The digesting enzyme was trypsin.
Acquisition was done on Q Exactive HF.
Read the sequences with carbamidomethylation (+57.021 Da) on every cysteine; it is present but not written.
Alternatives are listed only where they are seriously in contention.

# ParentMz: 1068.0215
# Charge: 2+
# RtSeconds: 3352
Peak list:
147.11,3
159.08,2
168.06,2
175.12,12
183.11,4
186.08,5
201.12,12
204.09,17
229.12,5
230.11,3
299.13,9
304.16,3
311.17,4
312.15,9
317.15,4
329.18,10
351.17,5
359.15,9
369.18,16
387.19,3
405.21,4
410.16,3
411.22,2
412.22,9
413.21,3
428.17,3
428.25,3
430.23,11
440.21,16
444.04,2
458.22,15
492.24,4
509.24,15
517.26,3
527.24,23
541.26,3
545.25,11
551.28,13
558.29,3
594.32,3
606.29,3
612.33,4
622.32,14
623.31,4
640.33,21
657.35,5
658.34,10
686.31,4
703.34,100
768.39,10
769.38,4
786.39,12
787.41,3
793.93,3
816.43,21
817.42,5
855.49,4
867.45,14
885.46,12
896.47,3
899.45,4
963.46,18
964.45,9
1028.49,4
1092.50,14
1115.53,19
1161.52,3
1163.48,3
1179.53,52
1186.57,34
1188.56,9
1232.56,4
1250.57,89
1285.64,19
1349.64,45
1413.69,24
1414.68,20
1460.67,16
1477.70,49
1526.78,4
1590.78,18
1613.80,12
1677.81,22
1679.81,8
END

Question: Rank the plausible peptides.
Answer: EVTGASIQVASEM[+15.9949]LPNSTER (99%)

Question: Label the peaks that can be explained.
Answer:
175.12 y1
304.16 y2
405.21 y3
492.24 y4
606.29 y5
703.34 y6
816.43 y7
963.46 y8
1092.50 y9
1179.53 y10
1250.57 y11
1349.64 y12
1477.70 y13
1590.78 y14
1677.81 y15
229.12 b2
387.19 b4
458.22 b5
545.25 b6
658.34 b7
786.39 b8
885.46 b9
686.31 y6-17
899.45 y8-64
1115.53 y10-64
1161.52 y10-18
1186.57 y11-64
1232.56 y11-18
1285.64 y12-64
1413.69 y13-64
1460.67 y13-17
1526.78 y14-64
1613.80 y15-64
312.15 b3-18
369.18 b4-18
440.21 b5-18
527.24 b6-18
640.33 b7-18
768.39 b8-18
769.38 b8-17
867.45 b9-18
1414.68 b14-18
201.12 a2
430.23 a5
517.26 a6
159.08 TG internal
230.11 TGA internal
299.13 PNS internal
311.17 SIQ-18 internal
317.15 TGAS internal
329.18 SIQ internal
412.22 LPNS internal
428.25 SIQV internal